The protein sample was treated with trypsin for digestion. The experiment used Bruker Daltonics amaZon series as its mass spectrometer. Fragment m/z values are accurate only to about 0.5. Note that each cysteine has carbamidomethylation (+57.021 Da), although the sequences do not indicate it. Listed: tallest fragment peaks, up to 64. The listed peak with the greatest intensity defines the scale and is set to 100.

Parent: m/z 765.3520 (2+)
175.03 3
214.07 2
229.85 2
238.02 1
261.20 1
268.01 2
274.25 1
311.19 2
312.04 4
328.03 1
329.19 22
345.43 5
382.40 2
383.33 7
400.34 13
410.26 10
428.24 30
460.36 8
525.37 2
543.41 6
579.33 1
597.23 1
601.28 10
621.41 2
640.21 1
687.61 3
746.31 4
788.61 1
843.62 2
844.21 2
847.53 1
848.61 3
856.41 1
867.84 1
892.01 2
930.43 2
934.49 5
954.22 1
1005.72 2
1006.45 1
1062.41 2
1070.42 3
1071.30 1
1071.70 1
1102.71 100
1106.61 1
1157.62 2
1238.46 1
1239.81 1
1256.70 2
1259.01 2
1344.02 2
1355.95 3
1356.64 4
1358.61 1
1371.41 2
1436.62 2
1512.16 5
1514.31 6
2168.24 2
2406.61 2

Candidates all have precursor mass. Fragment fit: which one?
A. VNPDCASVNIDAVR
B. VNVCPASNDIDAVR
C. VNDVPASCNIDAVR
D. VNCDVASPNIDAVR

VNDVPASCNIDAVR, option C. b and y ions matched in the spectrum: 11 for A, 8 for B, 18 for C and 11 for D.

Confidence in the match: 0.99
Peak identities: 175.03 -> y1; 274.25 -> y2; 345.43 -> y3; 460.36 -> y4; 687.61 -> y6; 934.49 -> y8; 1102.71 -> y10; 601.28 -> y11²⁺; 329.19 -> b3; 428.24 -> b4; 525.37 -> b5; 1070.42 -> b10; 1256.70 -> b12; 1355.95 -> b13; 312.04 -> b3-NH3; 410.26 -> b4-H2O; 400.34 -> a4; 1071.30 -> b10 isotope